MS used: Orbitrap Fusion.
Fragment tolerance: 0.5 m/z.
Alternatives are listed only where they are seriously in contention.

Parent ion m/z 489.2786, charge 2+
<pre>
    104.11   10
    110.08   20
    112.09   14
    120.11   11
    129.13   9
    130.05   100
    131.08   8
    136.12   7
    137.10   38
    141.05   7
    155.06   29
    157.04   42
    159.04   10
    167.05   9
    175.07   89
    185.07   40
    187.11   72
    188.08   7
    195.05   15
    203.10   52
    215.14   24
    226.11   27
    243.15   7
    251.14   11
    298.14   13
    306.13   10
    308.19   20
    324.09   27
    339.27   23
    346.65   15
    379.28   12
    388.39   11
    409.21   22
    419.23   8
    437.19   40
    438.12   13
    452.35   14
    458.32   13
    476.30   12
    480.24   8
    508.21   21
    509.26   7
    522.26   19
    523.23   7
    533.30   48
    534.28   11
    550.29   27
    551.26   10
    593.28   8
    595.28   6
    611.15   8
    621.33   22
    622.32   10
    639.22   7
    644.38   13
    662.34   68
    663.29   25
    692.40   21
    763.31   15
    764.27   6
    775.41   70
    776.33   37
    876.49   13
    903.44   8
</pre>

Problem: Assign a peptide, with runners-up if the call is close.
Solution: TTLEGHLAK[Label:13C(6)15N(2)]
Est. probability: 0.99

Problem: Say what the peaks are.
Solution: 155.06 [y1] | 226.11 [y2] | 339.27 [y3] | 476.30 [y4] | 533.30 [y5] | 662.34 [y6] | 775.41 [y7] | 388.39 [y7^2] | 876.49 [y8] | 203.10 [b2] | 639.22 [b6] | 137.10 [y1-18] | 185.07 [b2-18] | 298.14 [b3-18] | 621.33 [b6-18] | 175.07 [a2] | 480.24 [p-18^2] | 110.08 [H immonium] | 534.28 [y5 isotope] | 622.32 [b6-18 isotope] | 663.29 [y6 isotope] | 776.33 [y7 isotope]

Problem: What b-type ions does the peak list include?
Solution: b2 and b6.

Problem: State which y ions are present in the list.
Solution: y1, y2, y3, y4, y5, y6, y7 and y8.

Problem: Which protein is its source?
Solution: Kinesin-like protein KIFC1 (KIFC1, Q9BW19), residues 186 to 194.